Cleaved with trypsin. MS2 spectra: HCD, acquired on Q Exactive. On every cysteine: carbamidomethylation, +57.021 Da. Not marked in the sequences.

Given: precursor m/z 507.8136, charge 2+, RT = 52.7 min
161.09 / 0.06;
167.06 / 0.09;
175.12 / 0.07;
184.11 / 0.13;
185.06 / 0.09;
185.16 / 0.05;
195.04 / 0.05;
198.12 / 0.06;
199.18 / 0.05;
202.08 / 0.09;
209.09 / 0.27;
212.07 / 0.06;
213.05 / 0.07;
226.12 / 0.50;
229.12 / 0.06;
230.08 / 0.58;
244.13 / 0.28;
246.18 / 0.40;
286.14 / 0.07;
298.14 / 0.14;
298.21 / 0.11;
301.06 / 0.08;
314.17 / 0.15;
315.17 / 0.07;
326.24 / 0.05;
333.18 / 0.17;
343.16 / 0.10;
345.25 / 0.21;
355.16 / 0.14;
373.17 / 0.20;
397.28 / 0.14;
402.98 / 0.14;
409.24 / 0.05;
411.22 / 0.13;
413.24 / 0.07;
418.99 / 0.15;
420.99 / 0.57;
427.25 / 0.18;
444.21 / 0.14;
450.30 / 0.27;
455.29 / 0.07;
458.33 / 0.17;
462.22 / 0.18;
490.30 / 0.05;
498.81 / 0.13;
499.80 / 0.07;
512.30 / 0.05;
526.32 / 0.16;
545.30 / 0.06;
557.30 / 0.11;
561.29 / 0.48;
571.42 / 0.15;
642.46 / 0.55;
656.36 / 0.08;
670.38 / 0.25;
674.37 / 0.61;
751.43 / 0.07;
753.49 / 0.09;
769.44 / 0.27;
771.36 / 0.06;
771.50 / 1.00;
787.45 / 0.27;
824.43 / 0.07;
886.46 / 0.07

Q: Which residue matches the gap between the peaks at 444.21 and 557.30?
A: The separation is 113.09, consistent with leucine or isoleucine (L/I) at residue mass 113.08.

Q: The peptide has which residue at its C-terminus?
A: Residue: lysine (K).

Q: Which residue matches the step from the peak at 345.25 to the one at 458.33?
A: Difference 113.08, in line with leucine or isoleucine (L/I) (residue mass 113.08).

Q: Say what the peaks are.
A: y2 (246.18); y3 (345.25); y4 (458.33); y5 (571.42); y6 (642.46); y7 (771.50); y8²⁺ (450.30); b2 (244.13); b3 (373.17); b4 (444.21); b5 (557.30); b6 (670.38); b7 (769.44); y7-H2O (753.49); b2-H2O (226.12); b3-H2O (355.16); b7-H2O (751.43); prec-H2O²⁺ (498.81); int(ALL) (298.21); int(EAL) (314.17); int(LLV) (326.24); int(ALLV) (397.28); int(EALL) (427.25)

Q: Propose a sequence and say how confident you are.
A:
1) DKEALLVVK, very strong, 99%
Probably co-isolated: DNILVEGEK, 2+, precursor 508.77. Ions: b2 (230.08); y3 (333.18); b3 (343.16); y4 (462.22); y5 (561.29); y6 (674.37); y7 (787.45)